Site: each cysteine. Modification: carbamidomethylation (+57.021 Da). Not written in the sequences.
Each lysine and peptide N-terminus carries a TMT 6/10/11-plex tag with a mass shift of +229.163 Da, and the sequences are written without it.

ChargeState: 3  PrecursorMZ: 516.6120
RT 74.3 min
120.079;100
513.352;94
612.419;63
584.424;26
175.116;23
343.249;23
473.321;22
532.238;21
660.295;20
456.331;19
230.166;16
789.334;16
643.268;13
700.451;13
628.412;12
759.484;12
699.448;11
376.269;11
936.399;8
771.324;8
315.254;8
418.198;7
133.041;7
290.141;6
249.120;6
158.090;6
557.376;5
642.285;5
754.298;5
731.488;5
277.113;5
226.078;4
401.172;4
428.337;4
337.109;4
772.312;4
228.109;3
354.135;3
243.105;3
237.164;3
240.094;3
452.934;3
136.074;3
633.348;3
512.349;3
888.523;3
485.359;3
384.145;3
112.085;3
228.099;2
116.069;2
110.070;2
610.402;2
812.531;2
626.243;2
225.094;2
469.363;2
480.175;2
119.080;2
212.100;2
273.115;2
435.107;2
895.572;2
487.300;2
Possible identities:
1) LLGVFEQNQDR (0.99)
Chemical formula: C65[13C]4H111N18[15N]O21; Precursor mass error: -10.6 ppm; Intensity explained: 78%; Cleavages seen: 10 of 10; Protein match: Diphosphoinositol polyphosphate phosphohydrolase 3-alpha (Nudt10, P0C027); Measured neutral mass: 1546.814 Da; Stretches of unproven order: none
Interpreted peaks:
120.079	imm. F
513.352	b3
612.419	b4
584.424	a4
175.116	y1
343.249	b1
532.238	y4
660.295	y5
456.331	b2
230.166	whole tag
789.334	y6
643.268	y5-NH3
759.484	b5
936.399	y7
771.324	y6-H2O
315.254	a1
418.198	y3
290.141	y2
249.120	int. FE-CO
158.090	y1-NH3
642.285	y5-H2O
731.488	a5
277.113	int. FE
401.172	y3-NH3
428.337	a2
772.312	y6-NH3
243.105	int. QN
888.523	b6
485.359	a3
112.085	imm. R-NH3
273.115	y2-NH3

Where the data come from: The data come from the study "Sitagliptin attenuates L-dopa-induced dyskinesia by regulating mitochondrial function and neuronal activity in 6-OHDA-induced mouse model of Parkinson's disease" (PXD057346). Taxon: Mus musculus. The protease used was trypsin. Mass spectrometer: Orbitrap Exploris 240. Fragmentation method: HCD.